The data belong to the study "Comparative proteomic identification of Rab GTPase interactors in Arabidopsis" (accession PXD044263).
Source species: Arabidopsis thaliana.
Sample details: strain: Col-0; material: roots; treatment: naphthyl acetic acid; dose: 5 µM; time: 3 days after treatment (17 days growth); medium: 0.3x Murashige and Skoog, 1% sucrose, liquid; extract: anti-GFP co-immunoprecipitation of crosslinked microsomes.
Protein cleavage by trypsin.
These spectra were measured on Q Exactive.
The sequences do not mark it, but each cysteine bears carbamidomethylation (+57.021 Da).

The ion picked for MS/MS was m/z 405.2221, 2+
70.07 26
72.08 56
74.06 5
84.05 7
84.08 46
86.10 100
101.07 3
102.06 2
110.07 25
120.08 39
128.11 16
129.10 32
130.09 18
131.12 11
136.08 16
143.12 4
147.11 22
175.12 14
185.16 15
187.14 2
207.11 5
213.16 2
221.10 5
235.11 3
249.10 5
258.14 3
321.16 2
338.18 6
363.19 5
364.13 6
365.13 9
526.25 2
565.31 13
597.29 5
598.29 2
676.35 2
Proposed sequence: VLAYSEK
Chance of being right: 0.99
Alternative assignments: nothing close
Modified residues: none | Molecular formula: C37H60N8O12 | Calculated monoisotopic mass: 808.4331 Da | Mass error: -4.2 ppm | Matched intensity: 63% | Backbone bonds with an ion: 4 of 6 | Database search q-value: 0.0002 | Neutral mass: 808.430 Da
Fragment matches:
  147.11 y1
  363.19 y3
  526.25 y4
  597.29 y5
  213.16 b2
  129.10 y1-H2O
  130.09 y1-NH3
  258.14 y2-H2O
  185.16 a2
  207.11 internal AY-CO
  235.11 internal AY
  72.08 V immonium
  84.05 E-H2O immonium
  84.08 K-NH3 immonium
  86.10 L/I immonium
  102.06 E immonium
  136.08 Y immonium